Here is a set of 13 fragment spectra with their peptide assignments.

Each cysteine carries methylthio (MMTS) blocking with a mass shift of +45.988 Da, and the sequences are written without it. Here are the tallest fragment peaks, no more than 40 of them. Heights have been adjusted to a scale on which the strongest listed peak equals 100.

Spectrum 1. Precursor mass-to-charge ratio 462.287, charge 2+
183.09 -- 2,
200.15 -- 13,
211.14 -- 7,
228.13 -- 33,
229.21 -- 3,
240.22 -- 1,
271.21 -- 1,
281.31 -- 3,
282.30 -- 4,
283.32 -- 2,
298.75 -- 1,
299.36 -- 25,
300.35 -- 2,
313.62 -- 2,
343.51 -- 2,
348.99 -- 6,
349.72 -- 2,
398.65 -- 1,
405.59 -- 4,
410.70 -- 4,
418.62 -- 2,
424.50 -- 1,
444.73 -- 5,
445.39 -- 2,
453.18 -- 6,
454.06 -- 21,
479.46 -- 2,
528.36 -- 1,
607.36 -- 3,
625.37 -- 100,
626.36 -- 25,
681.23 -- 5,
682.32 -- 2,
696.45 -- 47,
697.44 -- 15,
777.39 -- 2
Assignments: {"625.37": "y6", "696.45": "y7 +A", "348.99": "y7++", "228.13": "b2 +NL", "299.36": "b3 +A", "607.36": "y6-H2O", "211.14": "b2-NH3", "281.31": "b3-H2O", "200.15": "a2", "626.36": "y6 isotope", "697.44": "y7 isotope"}
Call: NLAPGKPVK
Confidence: firm

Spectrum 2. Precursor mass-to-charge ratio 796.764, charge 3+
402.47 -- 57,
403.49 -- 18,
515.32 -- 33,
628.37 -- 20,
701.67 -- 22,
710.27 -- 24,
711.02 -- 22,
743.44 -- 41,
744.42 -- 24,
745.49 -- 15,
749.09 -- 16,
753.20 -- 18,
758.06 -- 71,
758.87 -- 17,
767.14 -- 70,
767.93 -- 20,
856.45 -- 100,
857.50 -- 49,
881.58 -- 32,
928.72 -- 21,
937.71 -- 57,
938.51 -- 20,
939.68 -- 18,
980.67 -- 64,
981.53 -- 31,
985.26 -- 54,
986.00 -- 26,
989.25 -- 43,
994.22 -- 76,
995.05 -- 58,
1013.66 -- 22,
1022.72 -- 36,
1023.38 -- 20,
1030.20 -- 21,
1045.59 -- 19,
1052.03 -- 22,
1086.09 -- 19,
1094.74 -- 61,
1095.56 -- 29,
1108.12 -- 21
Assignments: {"402.47": "y4", "515.32": "y5 +L", "628.37": "y6 +I", "743.44": "y7 +D", "856.45": "y8 +I", "980.67": "y18++", "1030.20": "y19++ +V", "1094.74": "y20++ +E", "710.27": "b13++", "767.14": "b14++ +I", "937.71": "b17++ +IDI", "994.22": "b18++ +L", "1022.72": "b19++ +G", "758.06": "b14-H2O++", "928.72": "b17-H2O++", "1013.66": "b19-H2O++", "403.49": "y4 isotope", "744.42": "y7 isotope", "857.50": "y8 isotope"}
Call: TVEVPYRGDVSDTIIDILGGLR
Confidence: good

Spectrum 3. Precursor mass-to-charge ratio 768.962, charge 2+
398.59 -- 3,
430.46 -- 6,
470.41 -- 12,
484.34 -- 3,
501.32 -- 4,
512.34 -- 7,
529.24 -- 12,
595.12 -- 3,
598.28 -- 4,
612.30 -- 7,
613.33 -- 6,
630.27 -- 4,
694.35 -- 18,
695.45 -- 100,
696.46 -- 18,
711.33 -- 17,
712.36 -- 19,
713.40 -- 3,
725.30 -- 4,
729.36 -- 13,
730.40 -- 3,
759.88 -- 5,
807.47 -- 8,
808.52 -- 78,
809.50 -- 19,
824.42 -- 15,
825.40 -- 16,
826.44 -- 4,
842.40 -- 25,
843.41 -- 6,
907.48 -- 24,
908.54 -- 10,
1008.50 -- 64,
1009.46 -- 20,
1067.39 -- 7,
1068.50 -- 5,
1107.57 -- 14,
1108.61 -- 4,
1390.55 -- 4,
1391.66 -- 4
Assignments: {"470.41": "y4", "598.28": "y5 +Q", "695.45": "y6 +P", "808.52": "y7 +I", "907.48": "y8 +V", "1008.50": "y9 +T", "1107.57": "y10 +V", "529.24": "b5", "630.27": "b6 +T", "729.36": "b7 +V", "842.40": "b8 +I", "1067.39": "b10 +PQ", "512.34": "b5-NH3", "612.30": "b6-H2O", "711.33": "b7-H2O", "824.42": "b8-H2O", "825.40": "b8-NH3", "501.32": "a5", "712.36": "b7-NH3 or y13++", "759.88": "parent-H2O++", "696.46": "y6 isotope", "730.40": "b7 isotope", "809.50": "y7 isotope", "826.44": "b8-NH3 isotope", "843.41": "b8 isotope", "908.54": "y8 isotope", "1009.46": "y9 isotope", "1068.50": "b10 isotope", "1108.61": "y10 isotope"}
Call: LMNAVTVIPQPLLK
Confidence: firm

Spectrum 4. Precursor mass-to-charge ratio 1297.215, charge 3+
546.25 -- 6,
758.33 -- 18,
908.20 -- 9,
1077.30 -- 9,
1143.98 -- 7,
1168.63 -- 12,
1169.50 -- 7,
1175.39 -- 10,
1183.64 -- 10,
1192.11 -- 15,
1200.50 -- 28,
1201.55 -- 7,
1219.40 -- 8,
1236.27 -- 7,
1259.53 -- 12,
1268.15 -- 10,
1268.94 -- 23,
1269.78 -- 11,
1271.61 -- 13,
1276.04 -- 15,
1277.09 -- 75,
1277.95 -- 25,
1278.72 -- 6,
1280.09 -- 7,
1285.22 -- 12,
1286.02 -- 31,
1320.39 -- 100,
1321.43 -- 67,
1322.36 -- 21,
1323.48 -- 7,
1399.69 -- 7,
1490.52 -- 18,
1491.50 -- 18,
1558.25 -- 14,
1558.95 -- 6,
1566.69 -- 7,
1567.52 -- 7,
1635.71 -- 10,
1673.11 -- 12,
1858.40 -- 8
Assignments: {"546.25": "y4", "758.33": "y6 +PD", "1320.39": "y11", "1490.52": "y13 +AV", "1219.40": "y32+++", "1077.30": "b9", "908.20": "b16++", "1200.50": "b21++", "1236.27": "b22++ +A", "1286.02": "b23++ +V", "1566.69": "b28++", "1673.11": "b30++ +PD", "1858.40": "b33++ +NEQ", "1268.94": "y22-H2O++", "1175.39": "y31-H2O+++ or y31-NH3+++", "1491.50": "y13 isotope"}
Call: YANKENNNEGNSNNHNNNQNDAVPSSYQPDNEQR
Confidence: good

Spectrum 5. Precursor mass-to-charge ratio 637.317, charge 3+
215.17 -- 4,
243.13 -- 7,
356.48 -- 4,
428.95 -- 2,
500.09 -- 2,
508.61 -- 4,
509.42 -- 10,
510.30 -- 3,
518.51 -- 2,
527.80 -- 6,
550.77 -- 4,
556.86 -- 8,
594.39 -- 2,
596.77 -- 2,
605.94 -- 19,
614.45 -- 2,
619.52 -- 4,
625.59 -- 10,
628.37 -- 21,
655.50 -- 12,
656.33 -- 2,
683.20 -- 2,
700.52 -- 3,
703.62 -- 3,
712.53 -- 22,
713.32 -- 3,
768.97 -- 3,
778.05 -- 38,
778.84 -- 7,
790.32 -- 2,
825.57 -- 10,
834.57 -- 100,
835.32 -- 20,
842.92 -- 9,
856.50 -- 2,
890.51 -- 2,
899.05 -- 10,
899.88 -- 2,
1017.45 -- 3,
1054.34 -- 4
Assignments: {"1054.34": "y10", "527.80": "y10++", "605.94": "y11++ +R", "655.50": "y12++ +V", "712.53": "y13++ +N", "778.05": "y14++ +M", "834.57": "y15++ +I", "556.86": "y15+++", "899.05": "y16++ +E", "243.13": "b2 +LE", "700.52": "b6", "856.50": "b7 +R", "428.95": "b7++", "596.77": "y11-H2O++", "768.97": "y14-H2O++", "825.57": "y15-H2O++", "215.17": "a2"}
Call: LEIMNVRPSDSGTYTAR
Confidence: firm

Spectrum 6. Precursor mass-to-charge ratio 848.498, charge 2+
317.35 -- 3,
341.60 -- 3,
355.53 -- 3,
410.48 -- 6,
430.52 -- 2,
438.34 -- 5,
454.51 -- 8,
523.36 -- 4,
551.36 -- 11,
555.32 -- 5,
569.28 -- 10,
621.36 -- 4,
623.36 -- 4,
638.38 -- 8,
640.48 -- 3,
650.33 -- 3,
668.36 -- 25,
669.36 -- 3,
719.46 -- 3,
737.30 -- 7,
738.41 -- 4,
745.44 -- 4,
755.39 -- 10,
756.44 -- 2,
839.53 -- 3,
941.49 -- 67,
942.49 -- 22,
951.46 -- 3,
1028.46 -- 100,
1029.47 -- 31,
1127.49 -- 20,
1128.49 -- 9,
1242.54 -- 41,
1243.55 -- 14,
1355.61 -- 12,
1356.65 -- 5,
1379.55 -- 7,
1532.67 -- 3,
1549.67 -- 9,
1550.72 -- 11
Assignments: {"745.44": "y7", "941.49": "y9 +PV", "1028.46": "y10 +S", "1127.49": "y11 +V", "1242.54": "y12 +D", "1355.61": "y13 +L", "454.51": "b5", "569.28": "b6 +D", "668.36": "b7 +V", "755.39": "b8 +S", "951.46": "b10 +PV", "1379.55": "b14", "1549.67": "b16 +GI", "555.32": "y11-H2O++", "551.36": "b6-H2O", "650.33": "b7-H2O", "737.30": "b8-H2O", "839.53": "parent-H2O++", "669.36": "b7 isotope", "738.41": "b8-H2O isotope", "756.44": "b8 isotope", "942.49": "y9 isotope", "1029.47": "y10 isotope", "1128.49": "y11 isotope", "1243.55": "y12 isotope", "1356.65": "y13 isotope", "1550.72": "b16 isotope"}
Call: VGALLDVSPVSDIIGIK
Confidence: firm

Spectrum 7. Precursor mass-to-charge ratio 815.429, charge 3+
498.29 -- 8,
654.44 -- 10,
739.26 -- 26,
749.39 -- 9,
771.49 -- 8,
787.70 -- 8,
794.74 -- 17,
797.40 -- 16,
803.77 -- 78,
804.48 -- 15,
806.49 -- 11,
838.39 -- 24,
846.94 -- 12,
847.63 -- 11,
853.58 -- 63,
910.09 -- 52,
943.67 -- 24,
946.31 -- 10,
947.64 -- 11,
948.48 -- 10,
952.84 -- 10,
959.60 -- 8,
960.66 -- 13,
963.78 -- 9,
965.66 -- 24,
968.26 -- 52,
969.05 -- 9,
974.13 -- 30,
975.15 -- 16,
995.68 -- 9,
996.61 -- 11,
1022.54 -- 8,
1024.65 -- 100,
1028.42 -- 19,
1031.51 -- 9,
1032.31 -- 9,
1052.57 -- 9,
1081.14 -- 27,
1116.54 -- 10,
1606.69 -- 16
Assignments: {"654.44": "y6", "1606.69": "y14", "803.77": "y14++", "853.58": "y15++ +V", "910.09": "y16++ +L", "974.13": "y17++ +Q", "1024.65": "y18++ +T", "1081.14": "y19++ +L", "1116.54": "y20++ +A", "498.29": "b5", "739.26": "b7 +QL", "838.39": "b8 +V", "749.39": "y7-H2O", "1028.42": "b19-H2O++", "1022.54": "a10"}
Call: DPALTQLVPDFYSETLGLLHSK
Confidence: good

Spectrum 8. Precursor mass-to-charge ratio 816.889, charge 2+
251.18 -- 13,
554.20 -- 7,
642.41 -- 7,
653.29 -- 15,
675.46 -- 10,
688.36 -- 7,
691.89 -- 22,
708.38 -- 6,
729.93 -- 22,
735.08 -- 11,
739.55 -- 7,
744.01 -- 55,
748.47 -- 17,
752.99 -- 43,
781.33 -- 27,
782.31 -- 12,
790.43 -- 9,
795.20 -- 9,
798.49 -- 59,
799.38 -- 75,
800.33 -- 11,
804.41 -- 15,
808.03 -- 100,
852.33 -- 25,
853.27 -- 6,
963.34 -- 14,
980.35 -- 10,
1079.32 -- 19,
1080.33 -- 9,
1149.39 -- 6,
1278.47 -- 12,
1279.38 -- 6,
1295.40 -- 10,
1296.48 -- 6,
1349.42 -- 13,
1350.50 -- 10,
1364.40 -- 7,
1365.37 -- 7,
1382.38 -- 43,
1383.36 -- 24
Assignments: {"708.38": "y6", "795.20": "y7 +S", "852.33": "y8 +G", "980.35": "y9 +Q", "1079.32": "y10 +V", "1295.40": "y12 +SE", "1382.38": "y13 +S", "691.89": "y13++", "748.47": "y14++ +L", "251.18": "b2 +HL", "554.20": "b5 +SSE", "653.29": "b6 +V", "781.33": "b7 +Q", "1149.39": "b11", "1278.47": "b12 +E", "1349.42": "b13 +A", "675.46": "b13++", "744.01": "b14++ +H", "963.34": "y9-NH3", "1364.40": "y13-H2O", "739.55": "y14-H2O++", "808.03": "parent-H2O++", "782.31": "b7 isotope", "853.27": "y8 isotope", "1080.33": "y10 isotope", "1279.38": "b12 isotope", "1296.48": "y12 isotope", "1350.50": "b13 isotope", "1365.37": "y13-H2O isotope", "1383.36": "y13 isotope"}
Call: HLSSEVQGSSHEAHK
Confidence: firm

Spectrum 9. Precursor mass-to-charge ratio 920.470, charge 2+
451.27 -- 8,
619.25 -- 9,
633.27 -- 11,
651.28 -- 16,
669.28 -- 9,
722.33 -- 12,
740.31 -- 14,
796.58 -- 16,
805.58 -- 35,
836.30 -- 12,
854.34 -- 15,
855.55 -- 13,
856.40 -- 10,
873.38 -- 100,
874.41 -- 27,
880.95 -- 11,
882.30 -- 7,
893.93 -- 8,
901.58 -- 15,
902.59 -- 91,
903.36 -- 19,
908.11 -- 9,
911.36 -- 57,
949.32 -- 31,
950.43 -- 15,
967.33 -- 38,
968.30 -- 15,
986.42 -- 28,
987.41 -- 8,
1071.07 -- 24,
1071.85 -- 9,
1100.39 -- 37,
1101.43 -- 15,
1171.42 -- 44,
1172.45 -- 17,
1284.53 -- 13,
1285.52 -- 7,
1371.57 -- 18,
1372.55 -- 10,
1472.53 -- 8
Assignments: {"873.38": "y8", "986.42": "y9 +L", "1100.39": "y10 +N", "1171.42": "y11 +A", "1284.53": "y12 +L", "1371.57": "y13 +S", "1472.53": "y14 +T", "805.58": "y15++ +H", "669.28": "b6", "740.31": "b7 +A", "854.34": "b8 +N", "967.33": "b9 +L", "651.28": "b6-H2O", "722.33": "b7-H2O", "836.30": "b8-H2O", "949.32": "b9-H2O", "911.36": "parent-H2O++", "874.41": "y8 isotope", "950.43": "b9-H2O isotope", "968.30": "b9 isotope", "987.41": "y9 isotope", "1101.43": "y10 isotope", "1172.45": "y11 isotope", "1285.52": "y12 isotope", "1372.55": "y13 isotope"}
Call: ETHTSLANLPAEQVMAK
Confidence: firm

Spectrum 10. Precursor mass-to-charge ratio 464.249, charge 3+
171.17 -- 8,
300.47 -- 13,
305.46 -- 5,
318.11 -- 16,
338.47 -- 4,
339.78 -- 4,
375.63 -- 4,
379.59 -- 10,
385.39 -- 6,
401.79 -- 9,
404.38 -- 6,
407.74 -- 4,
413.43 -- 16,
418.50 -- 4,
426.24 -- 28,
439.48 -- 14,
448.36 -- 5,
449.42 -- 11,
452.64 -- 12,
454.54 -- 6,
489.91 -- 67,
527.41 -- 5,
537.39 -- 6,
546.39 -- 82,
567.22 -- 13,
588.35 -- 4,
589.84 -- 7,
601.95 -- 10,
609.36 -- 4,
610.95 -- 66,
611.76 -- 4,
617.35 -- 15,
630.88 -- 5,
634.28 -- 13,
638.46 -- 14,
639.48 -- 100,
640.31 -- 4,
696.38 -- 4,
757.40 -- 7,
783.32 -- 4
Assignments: {"537.39": "y4", "634.28": "y5 +P", "318.11": "y5++", "439.48": "y7++ +KD", "489.91": "y8++ +T", "546.39": "y9++ +I", "610.95": "y10++ +E", "639.48": "y11++ +G", "171.17": "b2 +LG", "300.47": "b3 +E", "413.43": "b4 +I", "757.40": "b7 +TKD", "379.59": "b7++", "527.41": "b10++ +PAQ", "448.36": "y3-H2O", "449.42": "y3-NH3", "617.35": "y5-NH3", "601.95": "y10-H2O++"}
Call: LGEITKDPAQYR
Confidence: firm

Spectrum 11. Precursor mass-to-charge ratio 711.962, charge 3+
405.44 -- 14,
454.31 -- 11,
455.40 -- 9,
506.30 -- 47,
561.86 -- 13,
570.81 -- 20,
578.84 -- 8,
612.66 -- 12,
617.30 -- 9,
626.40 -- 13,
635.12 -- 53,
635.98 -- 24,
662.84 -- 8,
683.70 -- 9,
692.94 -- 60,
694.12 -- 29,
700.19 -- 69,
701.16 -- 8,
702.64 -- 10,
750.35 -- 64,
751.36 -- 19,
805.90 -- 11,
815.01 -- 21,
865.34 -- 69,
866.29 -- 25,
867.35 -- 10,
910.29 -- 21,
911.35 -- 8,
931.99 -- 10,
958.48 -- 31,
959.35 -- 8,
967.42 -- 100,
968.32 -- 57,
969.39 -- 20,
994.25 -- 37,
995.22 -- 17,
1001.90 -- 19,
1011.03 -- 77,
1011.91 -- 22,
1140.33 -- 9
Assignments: {"405.44": "y3 +TER", "750.35": "y6 +DET", "865.34": "y7 +D", "994.25": "y8 +E", "612.66": "y10++ +TE", "578.84": "y14+++", "931.99": "y15++ +E", "967.42": "y16++ +A", "1011.03": "y17++ +S", "910.29": "b8", "1140.33": "b10 +TE", "570.81": "b10++", "692.94": "b12++ +ED", "815.01": "b14++ +DE", "617.30": "y5-H2O", "1001.90": "y17-H2O++", "626.40": "b11-H2O++", "805.90": "b14-H2O++", "506.30": "y4 or b9++", "635.12": "y5 or b11++", "751.36": "y6 isotope", "866.29": "y7 isotope", "911.35": "b8 isotope", "995.22": "y8 isotope"}
Call: ISAENHEETEEDDETTER
Confidence: firm

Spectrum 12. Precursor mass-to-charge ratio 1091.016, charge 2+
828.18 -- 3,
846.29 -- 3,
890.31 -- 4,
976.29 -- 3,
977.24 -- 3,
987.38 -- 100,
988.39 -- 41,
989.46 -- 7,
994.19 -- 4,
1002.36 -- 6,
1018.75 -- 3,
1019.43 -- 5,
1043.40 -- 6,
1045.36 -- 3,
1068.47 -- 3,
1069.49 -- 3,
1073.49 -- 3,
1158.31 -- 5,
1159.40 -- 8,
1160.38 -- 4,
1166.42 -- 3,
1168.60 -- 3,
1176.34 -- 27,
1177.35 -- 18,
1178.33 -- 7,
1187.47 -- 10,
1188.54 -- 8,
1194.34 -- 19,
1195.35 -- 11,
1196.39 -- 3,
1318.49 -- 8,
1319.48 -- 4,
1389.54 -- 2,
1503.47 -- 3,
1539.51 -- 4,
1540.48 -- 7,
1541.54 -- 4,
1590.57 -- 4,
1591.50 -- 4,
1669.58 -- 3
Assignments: {"890.31": "y9", "987.38": "y10 +P", "1187.47": "y12 +TV", "1318.49": "y13 +M", "1389.54": "y14 +A", "1590.57": "y16 +SN", "994.19": "b9", "1194.34": "b11 +TV", "1591.50": "b15", "1068.47": "y11-H2O", "1069.49": "y11-NH3", "846.29": "b8-NH3", "976.29": "b9-H2O", "977.24": "b9-NH3", "1176.34": "b11-H2O", "1166.42": "a11", "988.39": "y10 isotope", "1188.54": "y12 isotope", "1195.35": "b11 isotope", "1319.48": "y13 isotope"}
Call: GSPYWSNAMTVPGNETAATVK
Confidence: good

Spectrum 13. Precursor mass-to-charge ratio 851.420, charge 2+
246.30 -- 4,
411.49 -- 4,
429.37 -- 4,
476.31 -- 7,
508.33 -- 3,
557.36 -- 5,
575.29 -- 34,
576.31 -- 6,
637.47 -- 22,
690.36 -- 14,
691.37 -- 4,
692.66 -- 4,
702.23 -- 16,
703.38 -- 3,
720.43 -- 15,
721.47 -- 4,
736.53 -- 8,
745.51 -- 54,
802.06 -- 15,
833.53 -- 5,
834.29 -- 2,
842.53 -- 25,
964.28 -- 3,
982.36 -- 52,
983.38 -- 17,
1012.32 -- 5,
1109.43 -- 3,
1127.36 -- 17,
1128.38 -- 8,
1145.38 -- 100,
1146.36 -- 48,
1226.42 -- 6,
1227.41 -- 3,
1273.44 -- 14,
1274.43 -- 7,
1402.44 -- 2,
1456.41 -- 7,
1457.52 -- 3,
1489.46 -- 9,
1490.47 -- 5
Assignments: {"476.31": "y4", "575.29": "y5 +V", "690.36": "y6 +D", "982.36": "y8 +EY", "1145.38": "y9 +Y", "1273.44": "y10 +K", "637.47": "y10++", "1402.44": "y11 +E", "1489.46": "y12 +S", "745.51": "y12++", "802.06": "y13++ +L", "720.43": "b6", "1012.32": "b8 +EY", "1127.36": "b9 +D", "1226.42": "b10 +V", "1456.41": "b12 +TE", "964.28": "y8-H2O", "692.66": "y11-H2O++", "702.23": "b6-H2O", "1109.43": "b9-H2O", "842.53": "parent-H2O++", "576.31": "y5 isotope", "691.37": "y6 isotope", "721.47": "b6 isotope", "983.38": "y8 isotope", "1128.38": "b9 isotope", "1146.36": "y9 isotope", "1227.41": "b10 isotope", "1274.43": "y10 isotope", "1457.52": "b12 isotope", "1490.47": "y12 isotope"}
Call: VLSEKYEYDVTEAR
Confidence: firm

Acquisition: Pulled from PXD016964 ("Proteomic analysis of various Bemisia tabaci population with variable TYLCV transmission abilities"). Taxonomy: Bemisia tabaci. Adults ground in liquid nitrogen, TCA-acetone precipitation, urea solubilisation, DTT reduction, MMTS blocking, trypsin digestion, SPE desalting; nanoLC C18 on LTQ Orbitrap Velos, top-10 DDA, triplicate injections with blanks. Sample conditions: material: whole adult insects; medium: cotton seedlings. Digestion enzyme: trypsin. Data were collected on LTQ Orbitrap Velos. Expect fragment mass errors of up to 0.5 m/z.